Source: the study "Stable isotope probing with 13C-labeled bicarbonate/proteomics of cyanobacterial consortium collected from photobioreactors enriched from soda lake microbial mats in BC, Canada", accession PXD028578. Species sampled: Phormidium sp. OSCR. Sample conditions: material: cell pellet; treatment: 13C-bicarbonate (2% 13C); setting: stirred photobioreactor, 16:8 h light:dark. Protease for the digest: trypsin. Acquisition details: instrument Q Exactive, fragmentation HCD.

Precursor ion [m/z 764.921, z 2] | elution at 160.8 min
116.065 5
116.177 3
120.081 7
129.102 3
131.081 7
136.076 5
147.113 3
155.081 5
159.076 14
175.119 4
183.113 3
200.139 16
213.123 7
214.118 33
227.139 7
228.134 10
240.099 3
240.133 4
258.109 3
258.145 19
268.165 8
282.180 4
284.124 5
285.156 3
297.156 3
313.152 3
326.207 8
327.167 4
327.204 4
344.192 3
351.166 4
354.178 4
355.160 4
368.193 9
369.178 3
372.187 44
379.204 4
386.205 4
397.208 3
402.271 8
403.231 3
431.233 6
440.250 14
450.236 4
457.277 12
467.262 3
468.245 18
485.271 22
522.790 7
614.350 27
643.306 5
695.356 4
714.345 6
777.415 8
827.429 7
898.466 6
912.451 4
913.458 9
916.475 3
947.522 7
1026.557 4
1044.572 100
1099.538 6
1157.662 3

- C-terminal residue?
  K (lysine).

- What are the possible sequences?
  1) SAVNIPGLYPDALAK (0.99)

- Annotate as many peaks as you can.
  {"129.102": "y1-H2O", "131.081": "a2", "136.076": "immonium Y", "147.113": "y1", "155.081": "int PG", "159.076": "b2", "200.139": "y2-H2O", "214.118": "int VN", "228.134": "int NI", "240.133": "b3-H2O", "258.145": "b3", "268.165": "int IPG", "284.124": "int PDA", "285.156": "int AVN", "327.204": "int VNI", "344.192": "a4", "354.178": "b4-H2O", "355.160": "b4-NH3", "372.187": "b4", "397.208": "int PDAL", "402.271": "y4", "457.277": "a5", "467.262": "b5-H2O", "468.245": "b5-NH3", "485.271": "b5", "522.790": "y10++", "614.350": "y6", "643.306": "int PGLYPD", "777.415": "y7", "898.466": "b9-NH3", "947.522": "y9", "1026.557": "y10-H2O", "1044.572": "y10", "1157.662": "y11"}

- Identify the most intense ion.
  It is y10 at m/z 1044.572: the last 10 residues (PGLYPDALAK), charge 1+.

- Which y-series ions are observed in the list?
  y1, y4, y6, y7, y9, y10 and y11.